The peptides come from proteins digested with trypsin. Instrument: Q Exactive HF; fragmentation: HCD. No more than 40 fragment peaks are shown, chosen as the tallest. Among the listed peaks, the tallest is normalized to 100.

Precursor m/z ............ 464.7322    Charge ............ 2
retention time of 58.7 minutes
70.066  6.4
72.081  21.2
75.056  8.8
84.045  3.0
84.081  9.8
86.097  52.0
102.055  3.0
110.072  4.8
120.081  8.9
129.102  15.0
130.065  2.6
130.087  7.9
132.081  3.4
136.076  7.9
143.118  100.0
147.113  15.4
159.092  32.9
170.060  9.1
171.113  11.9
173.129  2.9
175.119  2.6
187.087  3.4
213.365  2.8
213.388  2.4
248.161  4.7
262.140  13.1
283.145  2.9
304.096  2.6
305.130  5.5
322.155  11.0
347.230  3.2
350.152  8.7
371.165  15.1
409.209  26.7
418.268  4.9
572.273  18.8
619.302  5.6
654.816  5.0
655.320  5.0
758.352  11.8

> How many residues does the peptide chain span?
A total of 7 residues.

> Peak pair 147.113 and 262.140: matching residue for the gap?
A residue mass of 115.027, that of aspartate (D), matches the observed gap of 115.027.

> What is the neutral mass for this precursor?
That works out to 927.450 Da: (m/z − 1.00728) × 2.

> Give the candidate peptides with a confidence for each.
GIWYFDK (confidence 99%)

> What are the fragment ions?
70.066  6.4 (?)
72.081  21.2 (?)
75.056  8.8 (?)
84.045  3.0 (?)
84.081  9.8 (imm. K-NH3)
86.097  52.0 (imm. L/I)
102.055  3.0 (?)
110.072  4.8 (?)
120.081  8.9 (imm. F)
129.102  15.0 (y1-H2O)
130.065  2.6 (?)
130.087  7.9 (y1-NH3)
132.081  3.4 (?)
136.076  7.9 (imm. Y)
143.118  100.0 (a2)
147.113  15.4 (y1)
159.092  32.9 (imm. W)
170.060  9.1 (?)
171.113  11.9 (b2)
173.129  2.9 (?)
175.119  2.6 (?)
187.087  3.4 (?)
213.365  2.8 (?)
213.388  2.4 (?)
248.161  4.7 (?)
262.140  13.1 (y2)
283.145  2.9 (?)
304.096  2.6 (?)
305.130  5.5 (?)
322.155  11.0 (int(WY-CO))
347.230  3.2 (?)
350.152  8.7 (int(WY))
371.165  15.1 (y5-NH3²⁺)
409.209  26.7 (y3)
418.268  4.9 (?)
572.273  18.8 (y4)
619.302  5.6 (?)
654.816  5.0 (?)
655.320  5.0 (?)
758.352  11.8 (y5)

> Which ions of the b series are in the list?
b2.

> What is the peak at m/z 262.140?
At m/z 262.140: y2, corresponding to the last 2 residues (DK), charge 1+.